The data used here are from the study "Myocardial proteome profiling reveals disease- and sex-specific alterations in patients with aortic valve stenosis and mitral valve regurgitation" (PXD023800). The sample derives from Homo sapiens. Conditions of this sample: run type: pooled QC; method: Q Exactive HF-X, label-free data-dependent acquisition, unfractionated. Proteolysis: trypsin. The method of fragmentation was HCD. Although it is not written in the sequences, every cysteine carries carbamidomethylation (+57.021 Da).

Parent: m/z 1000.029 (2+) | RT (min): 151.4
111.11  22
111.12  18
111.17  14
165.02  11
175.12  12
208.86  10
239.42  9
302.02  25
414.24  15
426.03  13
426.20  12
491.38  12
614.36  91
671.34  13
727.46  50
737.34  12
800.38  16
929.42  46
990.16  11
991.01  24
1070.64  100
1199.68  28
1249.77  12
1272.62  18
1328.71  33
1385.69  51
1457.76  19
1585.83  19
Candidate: KGEVQEEEPFVLPLTQR
Posterior probability: 0.99
Not ruled out: -
Mods: none; Calculated monoisotopic mass: 1998.0422 Da; Explained intensity: 75%; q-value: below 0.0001; Protein match: Titin (TTN, Q8WZ42); Location: 15664-15680; Precursor neutral mass: 1998.043 Da; Residues the ladder does not order: K1-V4, P9-V11, P13-Q16
Explained peaks: 175.12 [y1], 614.36 [y5], 727.46 [y6], 1070.64 [y9], 1199.68 [y10], 1328.71 [y11], 1457.76 [y12], 1585.83 [y13], 414.24 [b4], 671.34 [b6], 800.38 [b7], 929.42 [b8], 1272.62 [b11], 1385.69 [b12], 991.01 [prec-H2O²⁺]